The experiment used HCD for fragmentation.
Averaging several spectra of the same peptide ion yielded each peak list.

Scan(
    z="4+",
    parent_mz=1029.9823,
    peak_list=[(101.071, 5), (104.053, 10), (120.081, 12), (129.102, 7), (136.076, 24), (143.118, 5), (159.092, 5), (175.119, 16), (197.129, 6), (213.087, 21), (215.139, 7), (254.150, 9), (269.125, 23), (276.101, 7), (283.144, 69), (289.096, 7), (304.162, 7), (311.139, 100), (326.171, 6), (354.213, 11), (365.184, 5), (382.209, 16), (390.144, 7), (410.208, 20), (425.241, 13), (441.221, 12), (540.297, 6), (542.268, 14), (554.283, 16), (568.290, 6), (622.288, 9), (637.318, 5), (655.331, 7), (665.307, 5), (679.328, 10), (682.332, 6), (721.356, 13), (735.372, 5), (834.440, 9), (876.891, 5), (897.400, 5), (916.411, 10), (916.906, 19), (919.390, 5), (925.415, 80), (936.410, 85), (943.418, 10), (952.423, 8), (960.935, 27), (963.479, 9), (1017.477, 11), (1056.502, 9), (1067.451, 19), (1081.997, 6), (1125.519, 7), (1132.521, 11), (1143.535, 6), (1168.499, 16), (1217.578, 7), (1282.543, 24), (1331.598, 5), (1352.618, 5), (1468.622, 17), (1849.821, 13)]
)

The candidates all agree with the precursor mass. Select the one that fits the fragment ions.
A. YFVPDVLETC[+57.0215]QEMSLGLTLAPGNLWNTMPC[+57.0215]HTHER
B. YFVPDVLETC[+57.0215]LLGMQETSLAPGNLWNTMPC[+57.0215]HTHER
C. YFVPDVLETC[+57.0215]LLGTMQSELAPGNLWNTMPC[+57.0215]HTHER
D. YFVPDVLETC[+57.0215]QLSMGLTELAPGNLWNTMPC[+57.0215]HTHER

Answer: D

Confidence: high
Explained peaks: 175.119 y1, 304.162 y2, 441.221 y3, 542.268 y4, 679.328 y5, 936.410 y7, 1067.451 y8, 1168.499 y9, 1282.543 y10, 1468.622 y11, 876.891 y14(2+), 1849.821 y15, 925.415 y15(2+), 960.935 y16(2+), 1017.477 y17(2+), 1081.997 y18(2+), 1132.521 y19(2+), 1217.578 y21(2+), 311.139 b2, 410.208 b3, 622.288 b5, 721.356 b6, 834.440 b7, 963.479 b8, 1352.618 b11, 919.390 y7-17, 916.411 y15-18(2+), 916.906 y15-17(2+), 952.423 y16-17(2+), 283.144 a2, 382.209 a3, 197.129 internal VP, 213.087 internal PD, 215.139 internal LT, 269.125 internal PGN, 276.101 internal SMG, 289.096 internal C[+57.0215]Q, 390.144 internal TC[+57.0215]Q, 425.241 internal PDVL, 554.283 internal PDVLE, 568.290 internal PGNLW, 655.331 internal PDVLET, 682.332 internal PGNLWN, 101.071 imm(Q), 104.053 imm(M), 120.081 imm(F), 136.076 imm(Y), 159.092 imm(W)